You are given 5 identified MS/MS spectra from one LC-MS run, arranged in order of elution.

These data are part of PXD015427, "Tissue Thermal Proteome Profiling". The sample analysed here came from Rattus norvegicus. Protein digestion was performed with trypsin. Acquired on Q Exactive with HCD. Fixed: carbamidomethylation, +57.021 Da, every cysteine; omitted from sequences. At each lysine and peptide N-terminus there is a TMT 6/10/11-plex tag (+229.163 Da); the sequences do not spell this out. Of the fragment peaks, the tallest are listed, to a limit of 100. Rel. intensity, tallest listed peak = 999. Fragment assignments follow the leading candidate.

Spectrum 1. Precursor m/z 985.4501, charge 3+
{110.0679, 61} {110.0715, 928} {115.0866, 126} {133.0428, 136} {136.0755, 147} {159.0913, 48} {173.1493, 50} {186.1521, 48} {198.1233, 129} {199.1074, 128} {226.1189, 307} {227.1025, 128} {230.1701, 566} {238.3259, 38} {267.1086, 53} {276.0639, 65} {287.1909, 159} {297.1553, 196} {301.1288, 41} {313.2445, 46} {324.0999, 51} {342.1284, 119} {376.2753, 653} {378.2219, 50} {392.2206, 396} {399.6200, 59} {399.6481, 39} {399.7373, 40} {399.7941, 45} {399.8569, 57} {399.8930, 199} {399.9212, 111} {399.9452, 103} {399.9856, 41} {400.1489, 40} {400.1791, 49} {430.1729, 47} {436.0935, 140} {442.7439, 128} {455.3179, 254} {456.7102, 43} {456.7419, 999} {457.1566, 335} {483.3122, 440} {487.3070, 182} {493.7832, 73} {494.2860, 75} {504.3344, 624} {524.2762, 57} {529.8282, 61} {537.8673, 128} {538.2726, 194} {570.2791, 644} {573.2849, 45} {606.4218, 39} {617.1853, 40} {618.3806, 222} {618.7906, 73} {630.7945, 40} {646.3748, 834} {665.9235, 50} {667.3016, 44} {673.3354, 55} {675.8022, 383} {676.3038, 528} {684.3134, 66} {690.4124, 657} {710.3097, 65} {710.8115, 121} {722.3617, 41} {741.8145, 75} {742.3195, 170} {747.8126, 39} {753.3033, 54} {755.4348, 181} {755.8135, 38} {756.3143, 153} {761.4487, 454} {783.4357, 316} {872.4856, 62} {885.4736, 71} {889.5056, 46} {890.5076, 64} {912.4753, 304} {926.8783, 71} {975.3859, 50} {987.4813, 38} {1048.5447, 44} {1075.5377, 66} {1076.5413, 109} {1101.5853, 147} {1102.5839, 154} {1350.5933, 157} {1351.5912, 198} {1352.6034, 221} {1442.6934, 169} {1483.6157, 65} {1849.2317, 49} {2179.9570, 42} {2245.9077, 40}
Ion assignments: 376.2753 is y(1), 504.3344 is y(2), 690.4124 is y(3), 761.4487 is y(4), 889.5056 is y(5), 493.7832 is y(6)^2, 1101.5853 is y(7), 673.3354 is y(9)^2, 287.1909 is b(1), 483.3122 is b(3), 646.3748 is b(4), 783.4357 is b(5), 392.2206 is b(5)^2, 912.4753 is b(6), 456.7419 is b(6)^2, 1075.5377 is b(7), 538.2726 is b(7)^2, 1350.5933 is b(9), 675.8022 is b(9)^2, 755.8135 is b(10)^2, 487.3070 is y(2)-17, 872.4856 is y(5)-17, 2245.9077 is b(17)-17, 455.3179 is a(3), 618.3806 is a(4), 755.4348 is a(5), 198.1233 is internal PQ-28, 199.1074 is internal PE-28, 226.1189 is internal PQ, 227.1025 is internal PE, 267.1086 is internal HE, 276.0639 is internal CD, 297.1553 is internal PQA, 301.1288 is internal YH, 324.0999 is internal YC, 342.1284 is internal PED, 430.1729 is internal YHE, 436.0935 is internal CDC, 457.1566 is internal PEDD, 110.0715 is immonium H, 133.0428 is immonium C(cam), 136.0755 is immonium Y, 159.0913 is immonium W, 230.1701 is whole tag, 494.2860 is y(6)^2 iso1, 676.3038 is b(9)^2 iso1, 756.3143 is b(10)^2 iso1, 890.5076 is y(5) iso1, 1076.5413 is b(7) iso1, 1102.5839 is y(7) iso1, 1351.5912 is b(9) iso1, 1352.6034 is b(9) iso2
First choice: GPVYHEYCDCPEDDPQAWQK at M+2
Probability: 99%
Other candidates: none
Mods: only the fixed ones

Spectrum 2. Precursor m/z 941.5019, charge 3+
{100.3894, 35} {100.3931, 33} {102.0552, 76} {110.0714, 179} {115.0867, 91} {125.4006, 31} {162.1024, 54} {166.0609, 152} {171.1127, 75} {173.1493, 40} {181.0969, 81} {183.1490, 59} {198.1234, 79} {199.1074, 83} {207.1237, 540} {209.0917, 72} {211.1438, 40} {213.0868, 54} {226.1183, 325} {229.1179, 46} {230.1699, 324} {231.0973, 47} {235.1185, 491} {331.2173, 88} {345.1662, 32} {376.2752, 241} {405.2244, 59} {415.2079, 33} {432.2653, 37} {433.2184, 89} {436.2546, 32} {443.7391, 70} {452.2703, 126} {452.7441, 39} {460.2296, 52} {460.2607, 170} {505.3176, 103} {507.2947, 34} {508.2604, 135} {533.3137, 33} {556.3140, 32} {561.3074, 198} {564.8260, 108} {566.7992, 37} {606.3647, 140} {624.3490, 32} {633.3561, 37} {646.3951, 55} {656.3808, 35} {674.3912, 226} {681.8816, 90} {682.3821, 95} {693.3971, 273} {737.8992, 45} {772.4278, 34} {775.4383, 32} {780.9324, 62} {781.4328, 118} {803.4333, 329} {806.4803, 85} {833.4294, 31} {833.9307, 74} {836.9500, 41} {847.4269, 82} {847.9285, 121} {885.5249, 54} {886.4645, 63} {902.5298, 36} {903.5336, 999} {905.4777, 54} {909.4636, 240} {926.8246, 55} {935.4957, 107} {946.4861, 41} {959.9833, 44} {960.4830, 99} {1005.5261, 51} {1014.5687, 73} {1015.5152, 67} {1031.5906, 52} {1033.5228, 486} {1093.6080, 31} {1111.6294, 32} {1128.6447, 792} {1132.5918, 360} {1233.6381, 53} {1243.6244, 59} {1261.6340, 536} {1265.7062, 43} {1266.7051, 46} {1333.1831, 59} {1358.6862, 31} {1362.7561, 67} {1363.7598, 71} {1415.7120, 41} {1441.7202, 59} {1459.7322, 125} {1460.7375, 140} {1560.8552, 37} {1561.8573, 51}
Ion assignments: 376.2752 is y(1), 505.3176 is y(2), 606.3647 is y(3), 693.3971 is y(4), 806.4803 is y(5), 903.5336 is y(6), 452.2703 is y(6)^2, 1031.5906 is y(7), 1128.6447 is y(8), 564.8260 is y(8)^2, 1265.7062 is y(9), 633.3561 is y(9)^2, 1362.7561 is y(10), 681.8816 is y(10)^2, 1560.8552 is y(12), 780.9324 is y(12)^2, 331.2173 is b(1), 460.2607 is b(2), 561.3074 is b(3), 674.3912 is b(4), 803.4333 is b(5), 1033.5228 is b(7), 1132.5918 is b(8), 1261.6340 is b(9), 1358.6862 is b(10), 1459.7322 is b(11), 847.4269 is b(13)^2, 959.9833 is b(15)^2, 885.5249 is y(6)-18, 1014.5687 is y(7)-17, 507.2947 is y(7)-18^2, 556.3140 is y(8)-17^2, 624.3490 is y(9)-18^2, 656.3808 is b(4)-18, 886.4645 is b(6)-18, 1015.5152 is b(7)-18, 1243.6244 is b(9)-18, 1441.7202 is b(11)-18, 432.2653 is a(2), 533.3137 is a(3), 646.3951 is a(4), 775.4383 is a(5), 1005.5261 is a(7), 1233.6381 is a(9), 935.4957 is precursor-17^3, 171.1127 is internal PT-28, 181.0969 is internal PT-18, 183.1490 is internal PL-28, 198.1234 is internal PQ-28, 199.1074 is internal PT, 207.1237 is internal PH-28, 211.1438 is internal PL, 213.0868 is internal ET-18, 226.1183 is internal PQ, 229.1179 is internal EV, 231.0973 is internal ET, 235.1185 is internal PH, 433.2184 is internal PTPH, 436.2546 is internal PQPL, 460.2296 is internal PHPQ, 102.0552 is immonium E, 110.0714 is immonium H, 230.1699 is whole tag, 682.3821 is y(10)^2 iso1, 781.4328 is y(12)^2 iso1, 847.9285 is b(13)^2 iso1, 960.4830 is b(15)^2 iso1, 1266.7051 is y(9) iso1, 1363.7598 is y(10) iso1, 1460.7375 is b(11) iso1, 1561.8573 is y(12) iso1
First choice: TETIETEVEPTPHPQPLSTEK at M+1
Probability: 99%
Other candidates: none
Mods: only the fixed ones

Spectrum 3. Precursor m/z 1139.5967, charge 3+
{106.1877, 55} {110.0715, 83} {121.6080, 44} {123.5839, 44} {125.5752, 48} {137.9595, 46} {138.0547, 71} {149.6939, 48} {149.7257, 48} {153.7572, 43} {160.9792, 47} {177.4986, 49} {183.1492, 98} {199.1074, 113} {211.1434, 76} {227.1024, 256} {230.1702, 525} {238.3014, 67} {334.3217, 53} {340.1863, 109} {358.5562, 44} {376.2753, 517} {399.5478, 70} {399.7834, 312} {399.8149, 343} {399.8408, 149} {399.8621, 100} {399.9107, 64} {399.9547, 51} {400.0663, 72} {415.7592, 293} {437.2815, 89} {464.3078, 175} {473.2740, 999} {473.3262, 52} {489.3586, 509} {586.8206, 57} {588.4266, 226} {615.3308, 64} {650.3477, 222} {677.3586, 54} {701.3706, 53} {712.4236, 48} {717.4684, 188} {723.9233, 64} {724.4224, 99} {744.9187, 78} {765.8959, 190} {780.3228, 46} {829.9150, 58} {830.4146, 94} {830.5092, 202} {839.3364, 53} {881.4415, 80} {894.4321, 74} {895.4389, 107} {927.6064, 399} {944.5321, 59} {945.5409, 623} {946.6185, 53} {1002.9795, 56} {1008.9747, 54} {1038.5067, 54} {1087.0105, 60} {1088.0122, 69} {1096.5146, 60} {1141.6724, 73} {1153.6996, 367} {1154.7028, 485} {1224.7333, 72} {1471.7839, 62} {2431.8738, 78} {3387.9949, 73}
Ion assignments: 376.2753 is y(1), 489.3586 is y(2), 588.4266 is y(3), 717.4684 is y(4), 927.6064 is y(6), 464.3078 is y(6)^2, 1153.6996 is y(8), 1224.7333 is y(9), 830.5092 is b(4), 415.7592 is b(4)^2, 945.5409 is b(5), 473.2740 is b(5)^2, 650.3477 is b(9)^2, 829.9150 is b(12)^2, 894.4321 is b(13)^2, 1087.0105 is b(18)-18^2, 183.1492 is internal PL-28, 199.1074 is internal PE-28, 211.1434 is internal PL, 227.1024 is internal PE, 340.1863 is internal EPL, 230.1702 is whole tag, 830.4146 is b(12)^2 iso1, 1154.7028 is y(8) iso1
First choice: GKADDPEGATEEETGGTSAPEPLEVIK at M+2
Probability: 90%
Other candidates: none
Mods: only the fixed ones

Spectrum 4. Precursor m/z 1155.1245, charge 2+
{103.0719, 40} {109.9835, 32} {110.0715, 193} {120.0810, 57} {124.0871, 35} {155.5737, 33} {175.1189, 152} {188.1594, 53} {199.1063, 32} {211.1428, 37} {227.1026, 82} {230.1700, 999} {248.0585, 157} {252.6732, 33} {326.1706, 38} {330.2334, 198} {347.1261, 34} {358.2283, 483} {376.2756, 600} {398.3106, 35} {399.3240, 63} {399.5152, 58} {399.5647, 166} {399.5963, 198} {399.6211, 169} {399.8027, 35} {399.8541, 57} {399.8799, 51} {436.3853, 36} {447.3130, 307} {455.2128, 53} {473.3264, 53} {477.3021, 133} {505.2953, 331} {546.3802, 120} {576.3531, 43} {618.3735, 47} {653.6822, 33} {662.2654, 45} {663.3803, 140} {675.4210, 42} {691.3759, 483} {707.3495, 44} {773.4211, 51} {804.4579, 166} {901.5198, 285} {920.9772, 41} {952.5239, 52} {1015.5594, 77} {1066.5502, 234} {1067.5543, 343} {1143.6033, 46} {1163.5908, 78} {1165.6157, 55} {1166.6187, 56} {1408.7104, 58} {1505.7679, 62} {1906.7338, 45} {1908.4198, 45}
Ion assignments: 376.2756 is y(1), 447.3130 is y(2), 546.3802 is y(3), 675.4210 is y(4), 901.5198 is y(6), 1015.5594 is y(7), 358.2283 is b(1), 505.2953 is b(2), 691.3759 is b(3), 804.4579 is b(4), 1066.5502 is b(6), 1165.6157 is b(7), 330.2334 is a(1), 477.3021 is a(2), 663.3803 is a(3), 199.1063 is internal PE-28, 227.1026 is internal PE, 455.2128 is internal PEEV, 120.0810 is immonium F, 230.1700 is whole tag, 1067.5543 is b(6) iso1, 1166.6187 is b(7) iso1
First choice: QFWIFDVQNPEEVAK at M+1
Probability: 95%
Other candidates: none
Mods: only the fixed ones

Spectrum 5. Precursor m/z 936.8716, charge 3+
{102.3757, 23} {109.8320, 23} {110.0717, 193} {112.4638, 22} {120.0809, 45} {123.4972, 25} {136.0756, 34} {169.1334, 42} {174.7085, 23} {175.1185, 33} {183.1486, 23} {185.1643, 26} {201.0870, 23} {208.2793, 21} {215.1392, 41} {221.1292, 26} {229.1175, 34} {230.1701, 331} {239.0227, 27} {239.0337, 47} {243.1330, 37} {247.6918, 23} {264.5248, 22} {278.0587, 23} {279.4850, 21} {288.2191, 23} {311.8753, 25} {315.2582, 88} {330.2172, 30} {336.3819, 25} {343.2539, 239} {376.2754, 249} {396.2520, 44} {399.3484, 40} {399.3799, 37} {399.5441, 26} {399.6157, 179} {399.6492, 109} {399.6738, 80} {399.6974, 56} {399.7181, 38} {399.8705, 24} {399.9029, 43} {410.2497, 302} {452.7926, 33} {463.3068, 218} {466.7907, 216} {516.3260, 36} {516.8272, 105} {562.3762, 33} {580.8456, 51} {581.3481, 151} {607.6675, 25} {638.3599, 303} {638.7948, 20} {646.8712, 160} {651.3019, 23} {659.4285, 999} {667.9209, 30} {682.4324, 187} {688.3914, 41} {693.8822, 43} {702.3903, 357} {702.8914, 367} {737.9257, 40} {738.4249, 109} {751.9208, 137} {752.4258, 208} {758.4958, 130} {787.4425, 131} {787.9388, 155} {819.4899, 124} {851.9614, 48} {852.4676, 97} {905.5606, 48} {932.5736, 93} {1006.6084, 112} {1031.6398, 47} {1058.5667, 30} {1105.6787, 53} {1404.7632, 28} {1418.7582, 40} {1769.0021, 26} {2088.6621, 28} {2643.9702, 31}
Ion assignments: 376.2754 is y(1), 463.3068 is y(2), 562.3762 is y(3), 659.4285 is y(4), 330.2172 is y(4)^2, 758.4958 is y(5), 905.5606 is y(6), 1006.6084 is y(7), 1105.6787 is y(8), 343.2539 is b(1), 682.4324 is b(4), 819.4899 is b(5), 410.2497 is b(5)^2, 932.5736 is b(6), 466.7907 is b(6)^2, 1031.6398 is b(7), 516.3260 is b(7)^2, 580.8456 is b(8)^2, 638.3599 is b(9)^2, 702.3903 is b(10)^2, 751.9208 is b(11)^2, 787.4425 is b(12)^2, 851.9614 is b(13)^2, 693.8822 is b(10)-17^2, 315.2582 is a(1), 201.0870 is internal AE, 215.1392 is internal LE-28, 229.1175 is internal VE, 243.1330 is internal LE, 110.0717 is immonium H, 120.0809 is immonium F, 230.1701 is whole tag, 516.8272 is b(7)^2 iso1, 581.3481 is b(8)^2 iso1, 702.8914 is b(10)^2 iso1, 752.4258 is b(11)^2 iso1, 787.9388 is b(12)^2 iso1, 852.4676 is b(13)^2 iso1
First choice: LPLEHLVEDQVAEVTFVPVSK at M+1
Probability: 99%
Other candidates: none
Mods: only the fixed ones